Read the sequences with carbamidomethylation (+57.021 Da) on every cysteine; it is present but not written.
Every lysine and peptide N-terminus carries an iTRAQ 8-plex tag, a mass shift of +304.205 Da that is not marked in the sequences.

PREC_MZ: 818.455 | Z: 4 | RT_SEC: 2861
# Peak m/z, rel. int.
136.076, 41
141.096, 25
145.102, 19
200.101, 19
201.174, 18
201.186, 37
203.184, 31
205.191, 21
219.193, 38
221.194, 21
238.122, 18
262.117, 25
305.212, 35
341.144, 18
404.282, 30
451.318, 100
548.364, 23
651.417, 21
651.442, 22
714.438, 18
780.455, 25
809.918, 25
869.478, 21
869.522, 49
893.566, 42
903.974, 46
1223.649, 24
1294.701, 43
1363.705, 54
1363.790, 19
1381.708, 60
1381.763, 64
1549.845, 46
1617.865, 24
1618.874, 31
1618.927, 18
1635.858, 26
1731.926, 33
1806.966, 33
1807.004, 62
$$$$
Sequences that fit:
1) VAGSIHPGEAASPASLGMAAGAAVLETVK: fairly high
Modifications: only the fixed ones | Formula: C129[13C]14H240N38[15N]2O44S | Theoretical neutral mass: 3269.7903 Da | Explained intensity: 52% | Bond coverage: 10 of 28 | Observed mass: 3269.791 Da | Order not shown by the fragments: A2-H6, P7-A10, P13-A14, S15-G17, M18-V24, L25-E26, T27-V28
Fragment annotation: 305.212 cleaved tag, 404.282 b(1), 451.318 y(1), 651.442 y(3), 714.438 b(5)-H2O, 809.918 b(15)-H2O 2+, 869.522 b(6), 893.566 y(5), 903.974 b(17) 2+, 1223.649 b(10), 1294.701 b(11), 1363.705 b(12)-H2O, 1381.763 b(12), 1549.845 b(14), 1618.874 b(15)-H2O, 1731.926 b(16)-H2O, 1806.966 b(17)

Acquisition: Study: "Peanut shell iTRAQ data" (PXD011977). The material is from Arachis hypogaea. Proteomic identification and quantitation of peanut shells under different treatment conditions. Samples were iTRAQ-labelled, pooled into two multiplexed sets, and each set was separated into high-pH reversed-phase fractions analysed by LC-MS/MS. Conditions of this sample: run type: fraction series; material: shell; extract: high-pH reversed-phase peptide fraction; itraq channels: mixed treatment conditions. Proteolysis: trypsin. Mass spectrometer: TripleTOF 5600.